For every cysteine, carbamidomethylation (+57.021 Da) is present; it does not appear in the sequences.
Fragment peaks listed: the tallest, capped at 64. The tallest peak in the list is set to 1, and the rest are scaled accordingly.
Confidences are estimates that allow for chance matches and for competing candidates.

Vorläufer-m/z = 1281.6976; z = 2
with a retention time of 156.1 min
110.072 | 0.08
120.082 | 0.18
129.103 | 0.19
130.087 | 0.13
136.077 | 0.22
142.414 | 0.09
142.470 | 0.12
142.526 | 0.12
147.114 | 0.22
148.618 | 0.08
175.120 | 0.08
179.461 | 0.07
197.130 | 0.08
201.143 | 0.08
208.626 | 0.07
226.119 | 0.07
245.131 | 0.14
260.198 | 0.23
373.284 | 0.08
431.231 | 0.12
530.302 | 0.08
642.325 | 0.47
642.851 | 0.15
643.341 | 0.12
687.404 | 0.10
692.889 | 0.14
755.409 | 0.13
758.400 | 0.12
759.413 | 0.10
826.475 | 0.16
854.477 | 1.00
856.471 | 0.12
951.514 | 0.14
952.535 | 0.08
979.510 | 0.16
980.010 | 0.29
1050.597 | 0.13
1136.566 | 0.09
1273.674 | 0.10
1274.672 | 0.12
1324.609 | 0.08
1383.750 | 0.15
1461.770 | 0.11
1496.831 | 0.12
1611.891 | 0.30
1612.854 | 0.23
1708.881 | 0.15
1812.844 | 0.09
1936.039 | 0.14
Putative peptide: RQIEDLVPVYAVLDYTNAEIIK
Estimated confidence: 0.99
PTMs: none; Theoretical neutral mass: 2561.3741 Da; Error: +2.6 ppm; Bond coverage: 13 of 21; From protein: Acetolactate synthase regulatory subunit (ILV6, A0A1D8PLB7); Location: 134-155; Taxon: Candida albicans; Observed mass: 2561.381 Da; Order not fixed by the main ion series: R1-D5, Y10-A11, Y15-T16, N17-E19
Peaks accounted for:
y1: 147.114
y2: 260.198
y3: 373.284
y6: 687.404
b5: 642.325
b6: 755.409
b7: 854.477
b8: 951.514
b9: 1050.597
b11++: 642.851
b12: 1383.750
b13: 1496.831
b14: 1611.891
y1-H2O: 129.103
y1-NH3: 130.087
y17-NH3++: 952.535
int VP: 197.130
int PVYA: 431.231
int PVYAV: 530.302
Y immonium: 136.077

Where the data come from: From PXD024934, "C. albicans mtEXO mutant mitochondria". Organism(s): Candida albicans. Sample details: material: isolated mitochondria; extract: FASP trypsin digest. The peptides result from digestion with trypsin. These are HCD spectra acquired on LTQ Orbitrap Elite.